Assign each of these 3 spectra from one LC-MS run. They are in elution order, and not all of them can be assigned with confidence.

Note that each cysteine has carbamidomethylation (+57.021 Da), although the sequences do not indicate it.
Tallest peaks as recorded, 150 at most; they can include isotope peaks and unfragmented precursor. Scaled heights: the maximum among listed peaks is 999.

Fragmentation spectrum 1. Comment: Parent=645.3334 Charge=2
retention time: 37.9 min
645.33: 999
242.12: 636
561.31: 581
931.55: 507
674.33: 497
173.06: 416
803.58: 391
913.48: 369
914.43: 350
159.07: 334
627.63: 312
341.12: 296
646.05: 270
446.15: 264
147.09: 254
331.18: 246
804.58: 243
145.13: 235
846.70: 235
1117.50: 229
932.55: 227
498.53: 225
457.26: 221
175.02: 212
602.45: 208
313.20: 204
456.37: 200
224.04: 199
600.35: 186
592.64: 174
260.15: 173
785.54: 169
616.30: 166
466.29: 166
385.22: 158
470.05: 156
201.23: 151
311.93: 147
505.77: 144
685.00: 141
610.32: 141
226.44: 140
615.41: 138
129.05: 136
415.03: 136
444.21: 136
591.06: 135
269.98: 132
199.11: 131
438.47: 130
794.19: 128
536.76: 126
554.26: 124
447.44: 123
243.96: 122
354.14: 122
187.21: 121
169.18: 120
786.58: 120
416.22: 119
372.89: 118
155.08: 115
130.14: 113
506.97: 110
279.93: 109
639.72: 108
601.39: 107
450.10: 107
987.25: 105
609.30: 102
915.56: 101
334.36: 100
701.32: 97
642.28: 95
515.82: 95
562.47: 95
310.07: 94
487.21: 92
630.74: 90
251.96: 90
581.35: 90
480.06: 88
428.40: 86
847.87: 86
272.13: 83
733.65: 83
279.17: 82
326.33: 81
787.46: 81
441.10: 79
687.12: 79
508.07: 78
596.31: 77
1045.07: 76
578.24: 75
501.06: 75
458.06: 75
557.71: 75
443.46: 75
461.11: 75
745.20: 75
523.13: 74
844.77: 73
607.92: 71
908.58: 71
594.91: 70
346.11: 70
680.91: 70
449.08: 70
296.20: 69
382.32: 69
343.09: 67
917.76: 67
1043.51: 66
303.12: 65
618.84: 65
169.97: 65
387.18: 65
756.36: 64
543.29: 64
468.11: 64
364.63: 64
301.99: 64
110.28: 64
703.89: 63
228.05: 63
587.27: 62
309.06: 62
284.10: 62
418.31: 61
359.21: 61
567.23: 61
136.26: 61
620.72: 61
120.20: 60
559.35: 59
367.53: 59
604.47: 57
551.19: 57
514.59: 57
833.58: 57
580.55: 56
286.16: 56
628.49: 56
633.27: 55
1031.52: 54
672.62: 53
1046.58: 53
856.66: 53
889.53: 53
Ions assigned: 147.09 y1, 331.18 y3, 446.15 y4, 561.31 y5, 674.33 y6, 803.58 y7, 931.55 y8, 1117.50 y10, 173.06 b2, 359.21 b4, 487.21 b5, 616.30 b6, 129.05 y1-H2O, 313.20 y3-H2O, 543.29 y5-H2O, 155.08 b2-H2O, 341.12 b4-H2O, 145.13 a2, 242.12 b3-H2O or y2-H2O, 260.15 b3 or y2, 562.47 y5 iso1, 804.58 y7 iso1, 932.55 y8 iso1
Putative IDs:
1. ATSVQEIN(+0.98)DAIK - very strong, 98%

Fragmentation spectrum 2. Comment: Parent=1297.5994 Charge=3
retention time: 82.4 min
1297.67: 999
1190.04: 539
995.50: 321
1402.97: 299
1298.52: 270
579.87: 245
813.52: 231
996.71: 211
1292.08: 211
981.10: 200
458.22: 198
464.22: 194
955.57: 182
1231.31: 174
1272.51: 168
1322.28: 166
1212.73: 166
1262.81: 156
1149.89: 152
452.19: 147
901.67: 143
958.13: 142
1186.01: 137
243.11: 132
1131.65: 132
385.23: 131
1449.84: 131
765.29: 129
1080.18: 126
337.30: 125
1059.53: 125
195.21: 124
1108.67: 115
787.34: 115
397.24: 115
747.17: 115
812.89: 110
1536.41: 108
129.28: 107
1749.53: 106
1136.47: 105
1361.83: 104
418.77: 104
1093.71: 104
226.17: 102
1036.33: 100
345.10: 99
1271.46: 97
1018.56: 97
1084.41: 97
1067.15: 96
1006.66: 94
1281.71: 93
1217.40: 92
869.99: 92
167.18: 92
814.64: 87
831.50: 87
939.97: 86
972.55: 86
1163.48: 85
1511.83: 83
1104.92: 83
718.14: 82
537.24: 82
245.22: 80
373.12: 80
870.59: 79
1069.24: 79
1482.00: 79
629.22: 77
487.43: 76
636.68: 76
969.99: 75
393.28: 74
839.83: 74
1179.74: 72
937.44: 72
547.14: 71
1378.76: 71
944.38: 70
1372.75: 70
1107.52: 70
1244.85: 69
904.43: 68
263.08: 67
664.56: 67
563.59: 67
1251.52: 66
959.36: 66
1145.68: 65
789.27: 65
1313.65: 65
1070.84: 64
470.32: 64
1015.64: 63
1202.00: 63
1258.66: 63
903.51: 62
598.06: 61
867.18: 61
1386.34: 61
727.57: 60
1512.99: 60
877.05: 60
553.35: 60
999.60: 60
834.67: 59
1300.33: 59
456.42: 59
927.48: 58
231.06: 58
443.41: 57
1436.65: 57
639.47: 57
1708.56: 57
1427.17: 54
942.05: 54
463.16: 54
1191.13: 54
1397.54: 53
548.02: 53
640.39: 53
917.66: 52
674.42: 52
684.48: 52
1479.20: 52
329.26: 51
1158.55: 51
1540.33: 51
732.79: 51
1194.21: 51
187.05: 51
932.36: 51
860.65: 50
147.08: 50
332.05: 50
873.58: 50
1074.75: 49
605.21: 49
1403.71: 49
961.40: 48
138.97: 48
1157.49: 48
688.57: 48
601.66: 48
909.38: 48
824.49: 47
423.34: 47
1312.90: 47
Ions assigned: 147.08 y1, 629.22 y5, 972.55 y8, 1157.49 y10, 1272.51 y11, 955.57 y17 2+, 1190.04 y22 2+, 1271.46 y23 2+, 1749.53 y30 2+, 1231.31 y32 3+, 393.28 b4, 464.22 b5, 813.52 b7, 999.60 b8, 1511.83 b12, 226.17 y2-H2O, 1402.97 y25 2+ or b25 2+, 814.64 b7 iso1, 1512.99 b12 iso1
Putative IDs:
1. VVGHAWYWSYVYPAEGDKGGFTFDANVDEEQQPK via the M+1 peak - weak, 45%
2. something else - weak, 55%

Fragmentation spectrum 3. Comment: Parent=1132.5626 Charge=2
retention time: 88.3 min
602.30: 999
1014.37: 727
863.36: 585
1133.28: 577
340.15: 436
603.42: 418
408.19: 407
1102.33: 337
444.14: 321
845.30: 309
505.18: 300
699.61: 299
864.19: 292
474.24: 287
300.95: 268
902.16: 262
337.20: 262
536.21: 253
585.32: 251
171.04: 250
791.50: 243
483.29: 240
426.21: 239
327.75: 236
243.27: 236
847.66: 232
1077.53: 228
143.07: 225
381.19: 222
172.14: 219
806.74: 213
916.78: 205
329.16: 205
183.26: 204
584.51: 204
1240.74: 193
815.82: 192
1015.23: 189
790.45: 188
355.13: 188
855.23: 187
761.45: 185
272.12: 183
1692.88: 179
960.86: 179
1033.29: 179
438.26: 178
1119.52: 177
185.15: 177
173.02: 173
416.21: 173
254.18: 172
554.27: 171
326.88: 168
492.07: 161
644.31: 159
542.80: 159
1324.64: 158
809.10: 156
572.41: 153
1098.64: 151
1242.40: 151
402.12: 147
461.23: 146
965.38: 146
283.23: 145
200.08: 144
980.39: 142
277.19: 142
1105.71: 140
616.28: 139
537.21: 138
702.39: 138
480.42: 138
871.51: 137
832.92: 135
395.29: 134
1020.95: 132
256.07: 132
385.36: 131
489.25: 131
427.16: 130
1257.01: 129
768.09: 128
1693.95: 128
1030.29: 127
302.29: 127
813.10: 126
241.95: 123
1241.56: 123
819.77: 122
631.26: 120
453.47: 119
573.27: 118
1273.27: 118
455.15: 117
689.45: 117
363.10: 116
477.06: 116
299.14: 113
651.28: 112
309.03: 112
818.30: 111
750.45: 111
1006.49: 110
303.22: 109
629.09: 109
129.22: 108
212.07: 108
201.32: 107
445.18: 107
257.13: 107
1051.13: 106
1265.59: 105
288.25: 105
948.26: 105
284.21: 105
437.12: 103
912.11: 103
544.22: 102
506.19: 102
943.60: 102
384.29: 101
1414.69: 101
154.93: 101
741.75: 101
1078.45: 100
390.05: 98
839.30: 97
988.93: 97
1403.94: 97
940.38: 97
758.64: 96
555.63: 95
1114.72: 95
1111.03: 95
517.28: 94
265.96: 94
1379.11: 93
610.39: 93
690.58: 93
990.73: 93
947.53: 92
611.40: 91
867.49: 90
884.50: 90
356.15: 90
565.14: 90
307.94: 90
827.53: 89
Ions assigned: 390.05 y3, 505.18 y4, 602.30 y5, 790.45 y7, 1077.53 y9, 1692.88 y14, 171.04 b2, 272.12 b3, 444.14 b5, 572.41 b6, 254.18 b3-H2O, 355.13 b4-H2O, 426.21 b5-H2O, 554.27 b6-H2O, 651.28 b7-H2O, 1006.49 b10-H2O, 143.07 a2, 416.21 a5, 544.22 a6, 445.18 b5 iso1, 506.19 y4 iso1, 603.42 y5 iso1, 1078.45 y9 iso1, 1693.95 y14 iso1
Putative IDs:
1. AVTTAQPIELYTWSTPN(+0.98)GWK - moderate, 70%
2. something else - very weak, 30%

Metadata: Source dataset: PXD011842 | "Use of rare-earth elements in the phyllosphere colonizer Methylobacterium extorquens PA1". This one is from Methylorubrum extorquens PA1. Sample details: strain: PA1; material: bacterial cells. Proteins were cut into peptides with trypsin. Instrument = Orbitrap Fusion; fragmentation = HCD. MS2 resolution: low (0.5 m/z tolerance).